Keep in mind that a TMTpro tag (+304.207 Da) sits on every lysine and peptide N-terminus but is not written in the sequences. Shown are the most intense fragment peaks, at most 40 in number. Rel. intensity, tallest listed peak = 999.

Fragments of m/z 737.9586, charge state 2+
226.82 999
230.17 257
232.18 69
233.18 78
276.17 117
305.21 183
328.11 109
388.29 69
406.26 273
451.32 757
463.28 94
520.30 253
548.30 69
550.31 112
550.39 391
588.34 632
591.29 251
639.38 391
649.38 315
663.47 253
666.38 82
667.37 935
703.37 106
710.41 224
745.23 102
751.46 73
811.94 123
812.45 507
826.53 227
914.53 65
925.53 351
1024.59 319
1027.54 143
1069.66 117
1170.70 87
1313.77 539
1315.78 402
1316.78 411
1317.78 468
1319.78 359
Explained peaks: 451.32 [y1 +K], 550.39 [y2 +V], 663.47 [y3 +I], 826.53 [y4 +Y], 1069.66 [y7 +GSV], 406.26 [b1 +T], 463.28 [b2 +G], 550.31 [b3 +S], 649.38 [b4 +V], 812.45 [b5 +Y], 925.53 [b6 +I], 1024.59 [b7 +V], 305.21 [cleaved tag]
Possible identities: {"TGSVYIVK": 0.99}
Mods: only the fixed ones
Formula: C56[13C]14H117N11[15N]4O18
Theoretical neutral mass: 1473.9052 Da
Precursor error: -1.7 ppm
Matched intensity: 34%
Bond coverage: 7 of 7
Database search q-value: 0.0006
Observed mass: 1473.903 Da
Residues the ladder does not order: none

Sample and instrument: Protease for the digest: trypsin. Instrument = Orbitrap Fusion Lumos.